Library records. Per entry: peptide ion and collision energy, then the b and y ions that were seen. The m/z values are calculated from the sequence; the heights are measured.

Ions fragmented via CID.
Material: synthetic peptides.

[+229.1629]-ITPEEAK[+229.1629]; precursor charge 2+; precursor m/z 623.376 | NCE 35
[
343.254 ; intensité 44.0 [b1]
376.276 ; intensité 14.0 [y1]
401.729 ; intensité 4.0 [y5^2]
444.302 ; intensité 52.0 [b2]
447.313 ; intensité 31.0 [y2]
452.253 ; intensité 4.0 [y6^2]
541.355 ; intensité 1.0 [b3]
576.355 ; intensité 21.0 [y3]
670.397 ; intensité 14.0 [b4]
705.398 ; intensité 6.0 [y4]
799.440 ; intensité 20.0 [b5]
802.451 ; intensité 100.0 [y5]
870.477 ; intensité 7.0 [b6]
903.498 ; intensité 61.0 [y6]
]

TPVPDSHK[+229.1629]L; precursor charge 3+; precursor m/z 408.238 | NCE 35
[
132.102 ; intensité 1.1 [y1]
199.108 ; intensité 6.7 [b2]
298.176 ; intensité 13.3 [b3]
313.713 ; intensité 2.2 [y3^2]
357.229 ; intensité 52.2 [y4^2]
367.677 ; intensité 6.7 [b7^2]
395.229 ; intensité 4.4 [b4]
414.742 ; intensité 1.1 [y5^2]
463.269 ; intensité 100.0 [y6^2]
489.360 ; intensité 7.8 [y2]
510.256 ; intensité 18.9 [b5]
512.803 ; intensité 41.1 [y7^2]
546.306 ; intensité 7.8 [b8^2]
561.329 ; intensité 17.8 [y8^2]
]

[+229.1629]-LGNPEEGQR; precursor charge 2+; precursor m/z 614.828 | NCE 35
[
175.119 ; intensité 5.0 [y1]
303.178 ; intensité 2.0 [y2]
343.254 ; intensité 26.0 [b1]
358.172 ; intensité 1.0 [y6^2]
360.199 ; intensité 67.0 [y3]
400.276 ; intensité 16.0 [b2]
443.704 ; intensité 2.0 [y8^2]
489.242 ; intensité 77.0 [y4]
514.319 ; intensité 89.0 [b3]
715.337 ; intensité 51.0 [y6]
740.414 ; intensité 100.0 [b5]
829.380 ; intensité 14.0 [y7]
869.457 ; intensité 95.0 [b6]
886.401 ; intensité 64.0 [y8]
926.478 ; intensité 14.0 [b7]
1054.537 ; intensité 32.0 [b8]
]

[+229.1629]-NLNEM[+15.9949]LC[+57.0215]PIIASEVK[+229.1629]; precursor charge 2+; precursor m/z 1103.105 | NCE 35
[
376.276 ; intensité 28.6 [y1]
457.297 ; intensité 14.3 [b2]
475.344 ; intensité 28.6 [y2]
571.340 ; intensité 28.6 [b3]
691.419 ; intensité 42.8 [y4]
700.383 ; intensité 42.8 [b4]
762.456 ; intensité 71.4 [y5]
847.418 ; intensité 14.3 [b5]
875.540 ; intensité 42.8 [y6]
960.502 ; intensité 28.6 [b6]
1085.677 ; intensité 100.0 [y8]
1120.533 ; intensité 28.6 [b7]
1245.707 ; intensité 71.4 [y9]
1330.670 ; intensité 14.3 [b9]
1358.792 ; intensité 28.6 [y10]
1443.754 ; intensité 28.6 [b10]
]

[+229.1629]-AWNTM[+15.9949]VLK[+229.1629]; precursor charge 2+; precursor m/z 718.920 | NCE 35
[
301.207 ; intensité 50.0 [b1]
376.276 ; intensité 100.0 [y1]
489.360 ; intensité 50.0 [y2]
1061.565 ; intensité 50.0 [b7]
1136.634 ; intensité 50.0 [y7]
]

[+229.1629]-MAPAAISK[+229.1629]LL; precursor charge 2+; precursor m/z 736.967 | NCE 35
[
361.211 ; intensité 39.0 [b1]
432.248 ; intensité 50.0 [b2]
529.301 ; intensité 2.0 [b3]
556.866 ; intensité 1.0 [y9^2]
600.338 ; intensité 16.0 [b4]
602.444 ; intensité 7.0 [y3]
614.878 ; intensité 41.0 [b8^2]
671.375 ; intensité 77.0 [b5]
689.476 ; intensité 24.0 [y4]
784.459 ; intensité 13.0 [b6]
802.560 ; intensité 13.0 [y5]
871.491 ; intensité 4.0 [b7]
873.597 ; intensité 11.0 [y6]
944.634 ; intensité 5.0 [y7]
1041.687 ; intensité 100.0 [y8]
1112.724 ; intensité 36.0 [y9]
]

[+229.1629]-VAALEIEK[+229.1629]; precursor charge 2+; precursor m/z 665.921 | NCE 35
[
329.239 ; intensité 43.0 [b1]
376.276 ; intensité 50.0 [y1]
400.276 ; intensité 48.0 [b2]
466.287 ; intensité 1.0 [y6^2]
471.313 ; intensité 65.0 [b3]
501.805 ; intensité 1.0 [y7^2]
505.318 ; intensité 40.0 [y2]
584.397 ; intensité 52.0 [b4]
618.402 ; intensité 68.0 [y3]
713.440 ; intensité 77.0 [b5]
747.445 ; intensité 63.0 [y4]
826.524 ; intensité 34.0 [b6]
860.529 ; intensité 56.0 [y5]
931.566 ; intensité 53.0 [y6]
955.566 ; intensité 40.0 [b7]
1002.603 ; intensité 100.0 [y7]
]